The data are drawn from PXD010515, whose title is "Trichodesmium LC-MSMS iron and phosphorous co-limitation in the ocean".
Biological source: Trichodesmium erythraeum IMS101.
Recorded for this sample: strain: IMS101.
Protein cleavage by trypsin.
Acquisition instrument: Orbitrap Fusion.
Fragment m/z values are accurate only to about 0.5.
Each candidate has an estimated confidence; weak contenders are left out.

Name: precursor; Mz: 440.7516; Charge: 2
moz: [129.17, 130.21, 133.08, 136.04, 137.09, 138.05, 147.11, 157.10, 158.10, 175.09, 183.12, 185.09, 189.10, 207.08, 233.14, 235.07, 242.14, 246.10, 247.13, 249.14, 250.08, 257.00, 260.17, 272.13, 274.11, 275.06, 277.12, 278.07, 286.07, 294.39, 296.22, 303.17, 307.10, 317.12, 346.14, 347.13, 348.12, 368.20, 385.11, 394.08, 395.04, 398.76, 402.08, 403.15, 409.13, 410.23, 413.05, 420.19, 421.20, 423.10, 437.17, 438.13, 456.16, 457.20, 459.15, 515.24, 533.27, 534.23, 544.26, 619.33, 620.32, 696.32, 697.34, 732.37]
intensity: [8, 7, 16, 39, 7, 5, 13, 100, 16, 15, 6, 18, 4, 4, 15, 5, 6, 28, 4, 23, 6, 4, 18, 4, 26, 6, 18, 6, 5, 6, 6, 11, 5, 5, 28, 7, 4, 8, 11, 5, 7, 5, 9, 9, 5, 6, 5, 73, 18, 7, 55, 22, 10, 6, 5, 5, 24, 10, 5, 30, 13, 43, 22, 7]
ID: AIYLC(cam)LK [0.99]
Mods: carbamidomethylation on C5 | Formula: C41H69N9O10S | Monoisotopic mass: 879.4888 Da | Precursor mass error: -0.2 ppm | Share of listed intensity explained: 43% | Backbone bonds with an ion: 5 of 6 | Protein match: Photosystem I assembly protein Ycf4 (ycf4, Q118V7) | Protein positions: 144-150 | Organism: Trichodesmium erythraeum | Precursor neutral mass: 879.489 Da | Stretches of unproven order: A1-I2
Peak identities: [(147.11, "y1"), (260.17, "y2"), (420.19, "y3"), (533.27, "y4"), (696.32, "y5"), (185.09, "b2"), (242.14, "y2-H2O"), (403.15, "y3-NH3"), (515.24, "y4-H2O"), (157.10, "a2"), (136.04, "immonium Y"), (421.20, "y3 iso1"), (534.23, "y4 iso1"), (697.34, "y5 iso1")]